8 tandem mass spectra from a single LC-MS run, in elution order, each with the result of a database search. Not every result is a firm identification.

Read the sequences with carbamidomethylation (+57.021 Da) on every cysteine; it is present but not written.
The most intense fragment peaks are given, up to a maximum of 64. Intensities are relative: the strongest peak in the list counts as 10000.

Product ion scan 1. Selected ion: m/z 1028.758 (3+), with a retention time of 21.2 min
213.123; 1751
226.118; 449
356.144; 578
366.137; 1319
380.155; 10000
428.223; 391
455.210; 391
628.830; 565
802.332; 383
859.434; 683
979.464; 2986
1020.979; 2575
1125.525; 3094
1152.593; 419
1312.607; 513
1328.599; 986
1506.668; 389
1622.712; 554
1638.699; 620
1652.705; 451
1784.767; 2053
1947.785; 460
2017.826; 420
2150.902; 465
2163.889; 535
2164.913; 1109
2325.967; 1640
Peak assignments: none
Ranked matches: unassigned

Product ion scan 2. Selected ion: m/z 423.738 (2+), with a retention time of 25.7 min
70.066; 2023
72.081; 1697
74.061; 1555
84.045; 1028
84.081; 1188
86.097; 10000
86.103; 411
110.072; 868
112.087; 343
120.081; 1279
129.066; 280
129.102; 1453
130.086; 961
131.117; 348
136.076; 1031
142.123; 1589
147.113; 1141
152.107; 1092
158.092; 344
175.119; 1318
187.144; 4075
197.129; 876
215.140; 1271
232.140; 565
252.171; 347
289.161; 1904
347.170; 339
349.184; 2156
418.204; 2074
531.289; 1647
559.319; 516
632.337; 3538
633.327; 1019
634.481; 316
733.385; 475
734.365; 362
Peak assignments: immonium T = 74.061 | immonium E-H2O = 84.045 | immonium L/I = 86.097 | immonium R-NH3 = 112.087 | y(1)-NH3 = 158.092 | y(1) = 175.119 | a(2) = 187.144 | b(2)-H2O = 197.129 | b(2) = 215.140 | y(2) = 289.161 | y(3) = 418.204 | y(4) = 531.289 | y(5) = 632.337 | y(6) = 733.385
Ranked matches:
- LTTLENR: near certain
Modifications: none; Matched intensity: 59%; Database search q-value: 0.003; Protein match: C-type lectin domain-containing protein (DPMN_160542, A0A9D4ENN9); Protein positions: 102-108

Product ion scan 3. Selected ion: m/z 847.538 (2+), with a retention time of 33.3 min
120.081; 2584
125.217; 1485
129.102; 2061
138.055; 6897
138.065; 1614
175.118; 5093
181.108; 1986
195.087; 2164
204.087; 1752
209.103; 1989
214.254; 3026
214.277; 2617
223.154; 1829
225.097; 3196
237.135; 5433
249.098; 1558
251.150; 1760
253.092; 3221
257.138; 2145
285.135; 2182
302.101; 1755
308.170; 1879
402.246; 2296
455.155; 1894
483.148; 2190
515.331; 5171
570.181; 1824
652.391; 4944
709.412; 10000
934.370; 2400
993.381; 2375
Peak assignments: none
Ranked matches: no reliable match

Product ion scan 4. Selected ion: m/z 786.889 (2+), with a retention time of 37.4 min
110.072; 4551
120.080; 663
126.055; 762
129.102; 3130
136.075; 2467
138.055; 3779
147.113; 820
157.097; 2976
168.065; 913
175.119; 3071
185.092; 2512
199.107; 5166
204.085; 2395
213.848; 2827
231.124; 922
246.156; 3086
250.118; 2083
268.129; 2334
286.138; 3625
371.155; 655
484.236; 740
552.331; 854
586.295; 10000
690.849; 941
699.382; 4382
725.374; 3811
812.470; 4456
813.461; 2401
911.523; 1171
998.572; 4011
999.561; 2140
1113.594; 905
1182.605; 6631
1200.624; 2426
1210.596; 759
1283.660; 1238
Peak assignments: none
Ranked matches: none found

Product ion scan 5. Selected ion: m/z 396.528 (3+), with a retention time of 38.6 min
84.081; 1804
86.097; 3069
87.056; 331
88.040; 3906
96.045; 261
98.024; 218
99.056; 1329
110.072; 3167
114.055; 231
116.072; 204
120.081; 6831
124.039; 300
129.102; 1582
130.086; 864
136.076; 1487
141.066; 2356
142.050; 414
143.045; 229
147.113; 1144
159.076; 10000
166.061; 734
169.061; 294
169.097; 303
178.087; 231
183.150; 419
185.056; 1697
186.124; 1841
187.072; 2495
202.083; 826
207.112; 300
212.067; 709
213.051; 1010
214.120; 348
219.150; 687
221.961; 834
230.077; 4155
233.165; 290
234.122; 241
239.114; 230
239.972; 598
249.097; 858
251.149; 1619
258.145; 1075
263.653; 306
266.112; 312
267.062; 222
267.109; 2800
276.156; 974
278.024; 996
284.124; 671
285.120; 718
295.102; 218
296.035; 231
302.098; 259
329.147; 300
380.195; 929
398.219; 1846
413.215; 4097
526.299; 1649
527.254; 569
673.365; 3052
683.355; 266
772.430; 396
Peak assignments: none
Ranked matches: no reliable match

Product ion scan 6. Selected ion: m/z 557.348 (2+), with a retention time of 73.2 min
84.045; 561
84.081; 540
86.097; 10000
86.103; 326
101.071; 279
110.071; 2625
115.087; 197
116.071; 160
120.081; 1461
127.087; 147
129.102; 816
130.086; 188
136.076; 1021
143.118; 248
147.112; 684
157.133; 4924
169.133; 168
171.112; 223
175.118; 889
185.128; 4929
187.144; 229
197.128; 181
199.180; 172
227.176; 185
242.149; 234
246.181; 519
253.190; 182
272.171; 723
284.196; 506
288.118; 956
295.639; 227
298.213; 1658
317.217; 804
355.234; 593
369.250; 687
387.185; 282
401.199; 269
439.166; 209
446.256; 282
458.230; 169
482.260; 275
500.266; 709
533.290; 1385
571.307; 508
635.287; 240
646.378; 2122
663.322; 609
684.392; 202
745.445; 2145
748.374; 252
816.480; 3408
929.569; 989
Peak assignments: none
Ranked matches: no reliable match

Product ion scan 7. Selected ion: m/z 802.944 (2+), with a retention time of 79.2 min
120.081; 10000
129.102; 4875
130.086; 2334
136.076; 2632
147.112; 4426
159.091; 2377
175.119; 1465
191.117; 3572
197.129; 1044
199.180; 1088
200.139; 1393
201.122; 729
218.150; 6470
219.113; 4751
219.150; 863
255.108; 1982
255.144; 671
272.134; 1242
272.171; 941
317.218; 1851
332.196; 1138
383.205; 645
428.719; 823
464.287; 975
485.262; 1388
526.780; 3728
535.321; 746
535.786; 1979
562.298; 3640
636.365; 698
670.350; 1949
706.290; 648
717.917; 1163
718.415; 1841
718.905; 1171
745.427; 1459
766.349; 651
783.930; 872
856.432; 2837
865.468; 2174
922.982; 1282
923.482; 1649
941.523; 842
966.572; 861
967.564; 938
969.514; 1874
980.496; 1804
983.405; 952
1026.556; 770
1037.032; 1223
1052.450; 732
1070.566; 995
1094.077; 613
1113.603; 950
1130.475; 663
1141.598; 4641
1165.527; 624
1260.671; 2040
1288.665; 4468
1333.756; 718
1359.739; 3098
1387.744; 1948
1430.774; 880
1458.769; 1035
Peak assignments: immonium F = 120.081 | y(1)-H2O = 129.102 | y(1)-NH3 = 130.086 | y(1) = 147.112 | immonium W = 159.091 | internal AF-CO = 191.117 | y(2)-H2O = 200.139 | y(2)-NH3 = 201.122 | y(2) = 218.150 | internal AF = 219.113 | b(2)-NH3 = 255.108 | b(2) = 272.134 | y(3) = 317.218 | b(7)²⁺ = 428.719 | y(4) = 464.287 | b(8)²⁺ = 485.262 | b(9)-H2O²⁺ = 526.780 | y(5) = 535.321 | b(9)²⁺ = 535.786 | b(10)-H2O²⁺ = 562.298 | y(6) = 636.365 | b(6) = 670.350 | y(13)²⁺ = 745.427 | b(7) = 856.432 | a(8) = 941.523 | b(8) = 969.514 | b(9) = 1070.566 | a(10) = 1113.603 | b(10) = 1141.598 | a(11) = 1260.671 | b(11) = 1288.665 | y(12) = 1333.756 | a(12) = 1359.739 | b(12) = 1387.744 | a(13) = 1430.774 | b(13) = 1458.769
Ranked matches:
- DRPTSLWLTAFVAK: near certain
Modifications: none; Matched intensity: 74%; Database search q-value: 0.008; Protein match: NTR domain-containing protein (DPMN_187031, A0A9D4DN93); Protein positions: 882-895

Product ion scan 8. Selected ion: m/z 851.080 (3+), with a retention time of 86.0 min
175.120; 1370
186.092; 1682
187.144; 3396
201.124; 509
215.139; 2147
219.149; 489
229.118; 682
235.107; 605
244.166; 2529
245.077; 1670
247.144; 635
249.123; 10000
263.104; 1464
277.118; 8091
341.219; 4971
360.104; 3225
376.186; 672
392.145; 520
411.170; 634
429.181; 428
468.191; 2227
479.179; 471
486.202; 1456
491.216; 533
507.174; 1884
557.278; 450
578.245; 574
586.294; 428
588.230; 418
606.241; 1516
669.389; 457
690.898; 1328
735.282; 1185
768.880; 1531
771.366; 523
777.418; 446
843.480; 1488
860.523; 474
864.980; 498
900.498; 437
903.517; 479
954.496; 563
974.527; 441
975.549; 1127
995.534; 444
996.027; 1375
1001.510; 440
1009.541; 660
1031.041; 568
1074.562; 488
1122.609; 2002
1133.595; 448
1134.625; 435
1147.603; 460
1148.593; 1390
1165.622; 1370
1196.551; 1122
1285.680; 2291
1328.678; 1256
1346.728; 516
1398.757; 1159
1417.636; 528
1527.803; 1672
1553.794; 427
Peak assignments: none
Ranked matches: not identified

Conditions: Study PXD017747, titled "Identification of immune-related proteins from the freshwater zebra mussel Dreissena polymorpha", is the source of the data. Material from Dreissena polymorpha was analysed. Proteins were cut into peptides with trypsin. Instrument of acquisition: Q Exactive HF.